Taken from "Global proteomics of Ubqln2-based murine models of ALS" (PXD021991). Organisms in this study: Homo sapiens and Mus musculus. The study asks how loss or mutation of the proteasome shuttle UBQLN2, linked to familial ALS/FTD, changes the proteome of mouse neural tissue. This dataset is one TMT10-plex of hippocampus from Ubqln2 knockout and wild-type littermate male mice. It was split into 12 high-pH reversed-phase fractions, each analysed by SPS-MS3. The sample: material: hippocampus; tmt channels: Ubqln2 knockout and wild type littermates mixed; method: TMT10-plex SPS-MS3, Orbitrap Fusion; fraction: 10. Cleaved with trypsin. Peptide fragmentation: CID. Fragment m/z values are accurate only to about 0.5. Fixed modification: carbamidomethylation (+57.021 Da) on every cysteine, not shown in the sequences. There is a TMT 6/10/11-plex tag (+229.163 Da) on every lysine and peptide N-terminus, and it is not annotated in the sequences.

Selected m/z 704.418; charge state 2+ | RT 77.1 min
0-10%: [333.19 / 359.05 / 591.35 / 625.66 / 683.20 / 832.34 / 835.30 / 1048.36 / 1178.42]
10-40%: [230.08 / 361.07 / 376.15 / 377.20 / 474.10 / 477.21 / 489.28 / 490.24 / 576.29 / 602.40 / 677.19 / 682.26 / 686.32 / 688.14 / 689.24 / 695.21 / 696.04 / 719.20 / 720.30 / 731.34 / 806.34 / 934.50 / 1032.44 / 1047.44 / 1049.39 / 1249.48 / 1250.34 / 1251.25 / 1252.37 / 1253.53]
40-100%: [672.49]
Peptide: MLQETVTK [high, 99%]
Mods: only the fixed ones
Theoretical neutral mass: 1406.8209 Da
Bond coverage: 7 of 7
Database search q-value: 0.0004
Protein's organism: Mus musculus
Order not fixed by the main ion series: none
Labelled peaks: a1 333.19, y1-17 359.05, b1 361.07, y1 376.15, b2 474.10, y2 477.21, y3 576.29, b3 602.40, y4 677.19, precursor-18(2+) 695.21, b4 731.34, y5 806.34, b5 832.34, y6 934.50, b7 1032.44, y7 1047.44, y7 M+1 1048.36